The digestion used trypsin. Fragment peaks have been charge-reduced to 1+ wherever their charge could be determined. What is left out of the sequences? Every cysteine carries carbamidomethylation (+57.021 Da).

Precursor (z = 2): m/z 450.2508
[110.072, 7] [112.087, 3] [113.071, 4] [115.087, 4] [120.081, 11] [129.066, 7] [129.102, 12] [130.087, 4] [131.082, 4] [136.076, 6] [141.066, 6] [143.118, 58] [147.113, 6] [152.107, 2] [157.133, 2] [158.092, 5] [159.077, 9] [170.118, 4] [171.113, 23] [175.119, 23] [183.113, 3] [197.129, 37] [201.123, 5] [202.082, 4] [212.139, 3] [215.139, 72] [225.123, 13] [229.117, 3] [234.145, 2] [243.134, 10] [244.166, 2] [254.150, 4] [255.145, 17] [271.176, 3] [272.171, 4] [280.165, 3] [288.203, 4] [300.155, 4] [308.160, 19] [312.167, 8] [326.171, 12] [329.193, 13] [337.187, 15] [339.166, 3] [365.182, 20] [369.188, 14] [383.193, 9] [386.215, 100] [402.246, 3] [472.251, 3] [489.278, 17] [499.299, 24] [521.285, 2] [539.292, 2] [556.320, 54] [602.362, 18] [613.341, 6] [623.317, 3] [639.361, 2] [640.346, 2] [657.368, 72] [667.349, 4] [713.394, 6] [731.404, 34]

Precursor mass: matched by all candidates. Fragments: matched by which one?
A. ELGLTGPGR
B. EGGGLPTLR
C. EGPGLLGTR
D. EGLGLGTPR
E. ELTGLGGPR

Answer: E
Matching b and y ions: 6 for A, 2 for B, 1 for C, 3 for D and 8 for E.

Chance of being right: 0.99
Peak annotations:
112.087 immonium R-NH3
131.082 internal TG-CO
141.066 internal TG-H2O
143.118 internal GL-CO
158.092 y1-NH3
159.077 internal TG
171.113 internal GL
175.119 y1
215.139 a2
225.123 b2-H2O
243.134 b2
255.145 y2-NH3
272.171 y2
312.167 y3-NH3
326.171 b3-H2O
329.193 y3
369.188 y4-NH3
383.193 b4-H2O
386.215 y4
499.299 y5
539.292 y6-NH3
556.320 y6
639.361 y7-H2O
640.346 y7-NH3
657.368 y7